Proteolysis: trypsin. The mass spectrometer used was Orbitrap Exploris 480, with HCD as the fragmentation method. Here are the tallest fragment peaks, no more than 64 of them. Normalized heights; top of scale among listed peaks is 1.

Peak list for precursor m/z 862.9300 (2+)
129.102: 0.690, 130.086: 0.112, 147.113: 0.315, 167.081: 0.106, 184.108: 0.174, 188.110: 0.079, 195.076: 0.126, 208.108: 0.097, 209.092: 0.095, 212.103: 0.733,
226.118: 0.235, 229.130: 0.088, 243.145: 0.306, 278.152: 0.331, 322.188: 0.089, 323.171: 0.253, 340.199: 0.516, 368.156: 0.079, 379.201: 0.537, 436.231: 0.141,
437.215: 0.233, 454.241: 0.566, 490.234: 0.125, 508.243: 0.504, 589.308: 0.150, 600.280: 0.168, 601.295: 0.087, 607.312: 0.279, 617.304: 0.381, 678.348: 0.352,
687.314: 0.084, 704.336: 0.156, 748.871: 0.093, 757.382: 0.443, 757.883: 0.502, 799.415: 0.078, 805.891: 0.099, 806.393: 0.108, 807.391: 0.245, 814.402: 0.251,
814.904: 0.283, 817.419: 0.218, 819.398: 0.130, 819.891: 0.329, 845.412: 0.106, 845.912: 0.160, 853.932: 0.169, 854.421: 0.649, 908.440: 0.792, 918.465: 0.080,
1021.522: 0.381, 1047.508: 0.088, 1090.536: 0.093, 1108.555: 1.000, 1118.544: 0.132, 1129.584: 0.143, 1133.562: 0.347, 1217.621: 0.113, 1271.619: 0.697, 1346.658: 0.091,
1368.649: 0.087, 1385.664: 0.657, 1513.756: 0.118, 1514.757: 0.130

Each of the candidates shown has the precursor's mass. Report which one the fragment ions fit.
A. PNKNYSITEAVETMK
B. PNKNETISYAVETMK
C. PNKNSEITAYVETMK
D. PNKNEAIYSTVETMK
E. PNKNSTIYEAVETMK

Selected: A, PNKNYSITEAVETMK. Matched b and y fragment ions: 26 for A, 18 for B, 16 for C, 16 for D and 20 for E.

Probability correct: 99%
What each peak is: y1 147.113 | y2 278.152 | y3 379.201 | y4 508.243 | y5 607.312 | y6 678.348 | y7 807.391 | y8 908.440 | y9 1021.522 | y10 1108.555 | y11 1271.619 | y12 1385.664 | y13 1513.756 | y13^2+ 757.382 | y14^2+ 814.402 | b2 212.103 | b3 340.199 | b4 454.241 | b5 617.304 | b6 704.336 | b7 817.419 | b8 918.465 | b9 1047.508 | b10 1118.544 | b11 1217.621 | b12 1346.658 | y1-H2O 129.102 | y1-NH3 130.086 | y4-H2O 490.234 | y10-H2O 1090.536 | y13-NH3^2+ 748.871 | y14-NH3^2+ 805.891 | b2-NH3 195.076 | b3-H2O 322.188 | b3-NH3 323.171 | b4-H2O 436.231 | b4-NH3 437.215 | b5-NH3 600.280 | b6-NH3 687.314 | b7-H2O 799.415 | a2 184.108 | a5 589.308 | parent-H2O^2+ 853.932 | parent-NH3^2+ 854.421 | internal-NK 243.145 | y13^2+ 13C 757.883 | y14-NH3^2+ 13C 806.393 | y14^2+ 13C 814.904 | y13 13C 1514.757